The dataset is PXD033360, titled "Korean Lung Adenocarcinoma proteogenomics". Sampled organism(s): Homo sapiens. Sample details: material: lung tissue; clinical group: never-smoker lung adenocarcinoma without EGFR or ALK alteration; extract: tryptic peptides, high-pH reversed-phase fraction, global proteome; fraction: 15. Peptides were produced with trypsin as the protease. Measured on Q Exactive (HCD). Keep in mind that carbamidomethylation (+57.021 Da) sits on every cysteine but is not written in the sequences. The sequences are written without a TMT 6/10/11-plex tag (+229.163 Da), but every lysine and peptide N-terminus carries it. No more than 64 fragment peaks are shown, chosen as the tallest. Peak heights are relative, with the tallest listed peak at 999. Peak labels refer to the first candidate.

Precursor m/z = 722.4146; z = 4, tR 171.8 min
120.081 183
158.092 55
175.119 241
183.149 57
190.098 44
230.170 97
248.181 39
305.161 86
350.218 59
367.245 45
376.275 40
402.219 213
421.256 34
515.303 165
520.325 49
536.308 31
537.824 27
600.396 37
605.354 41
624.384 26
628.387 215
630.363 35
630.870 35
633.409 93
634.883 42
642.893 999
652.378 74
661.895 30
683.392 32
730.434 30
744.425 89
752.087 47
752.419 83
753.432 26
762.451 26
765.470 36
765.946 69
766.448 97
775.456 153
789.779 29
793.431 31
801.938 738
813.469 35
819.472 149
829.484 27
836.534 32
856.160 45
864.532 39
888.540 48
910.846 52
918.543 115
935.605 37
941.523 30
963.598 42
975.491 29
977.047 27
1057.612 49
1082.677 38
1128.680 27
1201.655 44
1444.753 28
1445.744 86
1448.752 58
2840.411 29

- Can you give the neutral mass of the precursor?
  2885.629 Da, the result of (m/z minus 1.00728) times 4.

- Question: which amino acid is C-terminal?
  Arginine, written R.

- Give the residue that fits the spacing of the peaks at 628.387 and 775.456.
  It works out to 147.069, which fits phenylalanine (F) (residue mass 147.068).

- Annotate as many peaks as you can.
  175.119 y1 +R
421.256 y3 +VF
520.325 y4 +V
633.409 y5 +I
762.451 y6 +E
819.472 y7 +G
918.543 y8 +V
537.824 y9²⁺ +R
642.893 y11²⁺ +PI
402.219 b2 +GD
515.303 b3 +L
628.387 b4 +L
775.456 b5 +F
888.540 b6 +L
630.363 b9²⁺ +TNR
744.425 b11²⁺ +VE
801.938 b12²⁺ +D
752.087 b18³⁺
789.779 b19³⁺ +I
158.092 y1-NH3
305.161 y2-NH3
1057.612 y9-NH3
793.431 b12-NH3²⁺
600.396 a4
367.245 internal-PIR
652.378 internal-PIRVGE
120.081 immonium F
230.170 intact tag
630.870 b9²⁺+i
752.419 b18³⁺+i

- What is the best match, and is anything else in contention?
  1. GDLLFLTNRVEDPIRVGEIVVFR (high, 99%)

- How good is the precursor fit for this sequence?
  By calculation the m/z is 722.4155, which means an error of -1.3 ppm.

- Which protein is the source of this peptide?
  Signal peptidase complex catalytic subunit SEC11A (SEC11A, P67812), residues 64 to 86.

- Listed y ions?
  y1, y3, y4, y5, y6, y7, y8, y9 and y11.

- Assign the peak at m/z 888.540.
  m/z 888.540 represents b6, namely the first 6 residues (GDLLFL), charge 1+.